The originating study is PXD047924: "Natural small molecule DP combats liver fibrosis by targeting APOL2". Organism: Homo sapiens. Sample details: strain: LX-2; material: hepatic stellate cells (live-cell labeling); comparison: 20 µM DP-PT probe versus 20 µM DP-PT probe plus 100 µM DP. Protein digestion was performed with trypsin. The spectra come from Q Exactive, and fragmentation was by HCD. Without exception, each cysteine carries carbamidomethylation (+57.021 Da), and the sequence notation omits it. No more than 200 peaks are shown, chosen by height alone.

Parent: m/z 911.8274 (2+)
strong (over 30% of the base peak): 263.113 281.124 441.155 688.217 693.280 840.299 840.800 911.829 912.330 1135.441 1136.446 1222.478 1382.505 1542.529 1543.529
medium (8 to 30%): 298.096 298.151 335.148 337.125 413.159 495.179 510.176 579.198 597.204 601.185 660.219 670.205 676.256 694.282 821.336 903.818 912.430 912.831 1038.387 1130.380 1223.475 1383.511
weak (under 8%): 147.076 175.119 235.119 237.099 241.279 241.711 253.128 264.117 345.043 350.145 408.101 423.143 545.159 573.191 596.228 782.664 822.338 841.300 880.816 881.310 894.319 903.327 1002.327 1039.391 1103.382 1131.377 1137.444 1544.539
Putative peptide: [+42.0106]-THCCSPGCQPTCCR - 99%
PTMs: acetylation on the N-terminus
Elemental formula: C67H107N25O25S5
Theoretical neutral mass: 1821.6474 Da
Matched intensity: 89%
Bond coverage: 12 of 13
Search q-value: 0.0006
Source protein: Keratin-associated protein 9-6 (KRTAP9-6, A8MVA2)
Position in protein: 2-15
Protein's organism: Homo sapiens
Measured neutral mass: 1821.640 Da
Peak annotations:
y1	175.119
y2	335.148
y3	495.179
y4	596.228
y5	693.280
y6	821.336
y8	1038.387
y9	1135.441
y10	1222.478
y11	1382.505
y12	1542.529
y13²⁺	840.299
b2	281.124
b3	441.155
b4	601.185
b5	688.217
b8	1002.327
b9	1130.380
y4-NH3	579.198
y5-NH3	676.256
b2-H2O	263.113
b3-H2O	423.143
b5-H2O	670.205
a2	253.128
a3	413.159
a4	573.191
a5	660.219
precursor²⁺	911.829
int(HC)	298.096
int(CCS)	408.101
int(HCCS)	545.159
b2-H2O isotope	264.117
y5 isotope	694.282
y6 isotope	822.338
y13²⁺ isotope	840.800
y13²⁺ 2nd isotope	841.300
precursor²⁺ isotope	912.330
precursor²⁺ 2nd isotope	912.831
y8 isotope	1039.391
b9 isotope	1131.377
y9 isotope	1136.446
y9 2nd isotope	1137.444
y10 isotope	1223.475
y11 isotope	1383.511
y12 isotope	1543.529
y12 2nd isotope	1544.539